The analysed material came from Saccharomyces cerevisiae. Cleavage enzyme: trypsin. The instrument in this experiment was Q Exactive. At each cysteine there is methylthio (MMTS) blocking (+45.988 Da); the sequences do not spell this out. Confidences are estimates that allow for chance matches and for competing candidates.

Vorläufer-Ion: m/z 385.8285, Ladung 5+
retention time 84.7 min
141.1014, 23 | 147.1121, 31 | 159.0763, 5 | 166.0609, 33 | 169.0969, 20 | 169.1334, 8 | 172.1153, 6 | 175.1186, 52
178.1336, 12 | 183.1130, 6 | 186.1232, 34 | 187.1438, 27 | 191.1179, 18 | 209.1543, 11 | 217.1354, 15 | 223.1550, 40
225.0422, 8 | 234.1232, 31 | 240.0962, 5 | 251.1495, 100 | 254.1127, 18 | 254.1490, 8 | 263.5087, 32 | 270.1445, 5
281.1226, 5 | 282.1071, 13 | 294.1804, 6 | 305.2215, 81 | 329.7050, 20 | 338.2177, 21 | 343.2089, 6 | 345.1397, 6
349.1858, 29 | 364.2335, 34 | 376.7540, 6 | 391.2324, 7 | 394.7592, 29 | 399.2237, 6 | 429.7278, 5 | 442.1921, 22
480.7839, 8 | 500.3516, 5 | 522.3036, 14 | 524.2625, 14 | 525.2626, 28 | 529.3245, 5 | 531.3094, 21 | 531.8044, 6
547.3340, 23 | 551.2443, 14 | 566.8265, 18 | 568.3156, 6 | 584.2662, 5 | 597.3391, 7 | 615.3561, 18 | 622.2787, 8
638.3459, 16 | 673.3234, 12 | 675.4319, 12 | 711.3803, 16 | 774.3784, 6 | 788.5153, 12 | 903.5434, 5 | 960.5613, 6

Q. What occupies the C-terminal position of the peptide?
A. K, lysine.

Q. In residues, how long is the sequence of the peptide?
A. 17 residues.

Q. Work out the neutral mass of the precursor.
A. Applying (m/z − 1.00728) × 5 yields 1924.106 Da.

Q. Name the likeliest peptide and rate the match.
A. IHLFGKPATGDLKRPFK (confident)

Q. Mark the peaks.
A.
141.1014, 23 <int PA-CO> | 147.1121, 31 <y1> | 159.0763, 5 <int TG> | 166.0609, 33 <unassigned> | 169.0969, 20 <int PA> | 169.1334, 8 <unassigned> | 172.1153, 6 <unassigned> | 175.1186, 52 <unassigned>
178.1336, 12 <unassigned> | 183.1130, 6 <unassigned> | 186.1232, 34 <int GK> | 187.1438, 27 <unassigned> | 191.1179, 18 <unassigned> | 209.1543, 11 <unassigned> | 217.1354, 15 <unassigned> | 223.1550, 40 <a2>
225.0422, 8 <unassigned> | 234.1232, 31 <unassigned> | 240.0962, 5 <unassigned> | 251.1495, 100 <b2> | 254.1127, 18 <unassigned> | 254.1490, 8 <unassigned> | 263.5087, 32 <y6 3+> | 270.1445, 5 <int PAT>
281.1226, 5 <unassigned> | 282.1071, 13 <unassigned> | 294.1804, 6 <y2> | 305.2215, 81 <unassigned> | 329.7050, 20 <y5-NH3 2+> | 338.2177, 21 <y5 2+> | 343.2089, 6 <unassigned> | 345.1397, 6 <int ATGD>
349.1858, 29 <unassigned> | 364.2335, 34 <b3> | 376.7540, 6 <unassigned> | 391.2324, 7 <y3> | 394.7592, 29 <y6 2+> | 399.2237, 6 <unassigned> | 429.7278, 5 <unassigned> | 442.1921, 22 <int PATGD>
480.7839, 8 <y8 2+> | 500.3516, 5 <unassigned> | 522.3036, 14 <y9-H2O 2+> | 524.2625, 14 <unassigned> | 525.2626, 28 <unassigned> | 529.3245, 5 <y4-H2O> | 531.3094, 21 <y9 2+> | 531.8044, 6 <unassigned>
547.3340, 23 <y4> | 551.2443, 14 <unassigned> | 566.8265, 18 <y10 2+> | 568.3156, 6 <unassigned> | 584.2662, 5 <unassigned> | 597.3391, 7 <unassigned> | 615.3561, 18 <y11 2+> | 622.2787, 8 <unassigned>
638.3459, 16 <unassigned> | 673.3234, 12 <unassigned> | 675.4319, 12 <y5> | 711.3803, 16 <unassigned> | 774.3784, 6 <unassigned> | 788.5153, 12 <y6> | 903.5434, 5 <y7> | 960.5613, 6 <y8>

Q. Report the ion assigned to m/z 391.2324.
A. m/z 391.2324 is identified as y3, representing the last 3 residues (PFK), charge 1+.

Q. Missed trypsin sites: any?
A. 1 found, after K13.